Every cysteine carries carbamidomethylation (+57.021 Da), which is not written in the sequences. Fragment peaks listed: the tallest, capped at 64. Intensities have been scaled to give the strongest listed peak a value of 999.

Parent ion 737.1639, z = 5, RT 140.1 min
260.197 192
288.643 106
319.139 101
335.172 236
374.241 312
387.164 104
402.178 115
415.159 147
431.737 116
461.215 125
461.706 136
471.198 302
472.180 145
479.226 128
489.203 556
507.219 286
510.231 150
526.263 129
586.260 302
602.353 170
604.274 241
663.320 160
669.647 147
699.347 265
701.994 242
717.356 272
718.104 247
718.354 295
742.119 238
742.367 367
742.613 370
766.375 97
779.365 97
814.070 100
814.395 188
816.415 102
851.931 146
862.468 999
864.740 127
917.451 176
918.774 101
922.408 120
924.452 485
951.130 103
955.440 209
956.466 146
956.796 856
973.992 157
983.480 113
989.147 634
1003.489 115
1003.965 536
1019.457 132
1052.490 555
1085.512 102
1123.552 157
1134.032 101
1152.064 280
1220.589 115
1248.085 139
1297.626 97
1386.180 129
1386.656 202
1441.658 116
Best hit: TGGFGSPLPPPSFHGPSDLMAHRPTYDPYLDNLK
Match confidence: 90%
Modifications: none
Chemical formula: C168H245N43O49S
Error: +3.0 ppm
Cleavages seen: 16 of 33
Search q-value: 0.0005
From protein: SHSP domain-containing protein (hsp-25, Q17849)
Position in protein: 93-126
Taxon: Caenorhabditis elegans
Measured neutral mass: 3680.783 Da
Order taken from the database: T1-S6, P11-F13, P16-D18, H22-D27, P28-Y29, L30-D31, L33-K34
Matched peaks: y7 = 862.47 | y25³⁺ = 956.80 | y26³⁺ = 989.15 | b6-H2O = 489.20 | y24³⁺ = 924.45 | y3 = 374.24 | b7-H2O = 586.26 | b6 = 507.22 | y20²⁺ = 1152.06 | b8 = 717.36 | b8-H2O = 699.35 | b7 = 604.27 | y2 = 260.20 | y15²⁺ = 917.45 | y5 = 602.35 | y19²⁺ = 1123.55 | y16²⁺ = 973.99 | y14²⁺ = 851.93 | internal PPPSF = 526.26 | y24²⁺ = 1386.18 | a6 = 479.23 | y7²⁺ = 431.74 | y21²⁺ = 1220.59 | b5-H2O = 402.18 | y13²⁺ = 816.42 | b22-H2O²⁺ = 1085.51 | internal GGFG = 319.14 | y21³⁺ = 814.07

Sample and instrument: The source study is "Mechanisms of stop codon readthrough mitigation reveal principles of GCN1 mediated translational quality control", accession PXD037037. The study covers Caenorhabditis elegans and Homo sapiens. Protease: trypsin. Instrument = Q Exactive HF; fragmentation = HCD.